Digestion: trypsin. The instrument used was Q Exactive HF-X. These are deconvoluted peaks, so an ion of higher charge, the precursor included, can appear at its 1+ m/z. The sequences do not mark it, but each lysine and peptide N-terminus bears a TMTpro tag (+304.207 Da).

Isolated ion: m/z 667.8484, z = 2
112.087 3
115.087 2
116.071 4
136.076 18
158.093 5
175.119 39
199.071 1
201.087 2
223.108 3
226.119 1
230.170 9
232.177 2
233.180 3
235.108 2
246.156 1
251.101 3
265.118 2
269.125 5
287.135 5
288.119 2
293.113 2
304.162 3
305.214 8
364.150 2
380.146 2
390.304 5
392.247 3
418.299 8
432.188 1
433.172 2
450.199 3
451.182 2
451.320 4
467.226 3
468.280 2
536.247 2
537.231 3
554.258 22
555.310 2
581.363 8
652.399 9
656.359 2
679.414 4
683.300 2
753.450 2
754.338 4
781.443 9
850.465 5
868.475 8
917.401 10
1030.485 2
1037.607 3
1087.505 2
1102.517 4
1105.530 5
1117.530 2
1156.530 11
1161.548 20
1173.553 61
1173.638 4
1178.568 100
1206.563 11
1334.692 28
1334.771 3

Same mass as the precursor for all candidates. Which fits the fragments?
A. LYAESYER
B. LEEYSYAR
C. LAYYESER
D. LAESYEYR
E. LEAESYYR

Chosen: A (LYAESYER). Compare the matched b and y ions: 12 for A, 4 for B, 6 for C, 5 for D and 3 for E.

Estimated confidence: 0.99
Marked peaks: 175.119 [y1], 304.162 [y2], 467.226 [y3], 554.258 [y4], 683.300 [y5], 754.338 [y6], 917.401 [y7], 418.299 [b1], 581.363 [b2], 652.399 [b3], 781.443 [b4], 868.475 [b5], 158.093 [y1-NH3], 287.135 [y2-NH3], 450.199 [y3-NH3], 536.247 [y4-H2O], 537.231 [y4-NH3], 850.465 [b5-H2O], 390.304 [a1], 753.450 [a4], 1334.692 [parent], 288.119 [int. AES], 364.150 [int. YAE], 380.146 [int. ESY], 451.182 [int. YAES], 112.087 [imm(R-NH3)], 136.076 [imm(Y)], 305.214 [cleaved tag]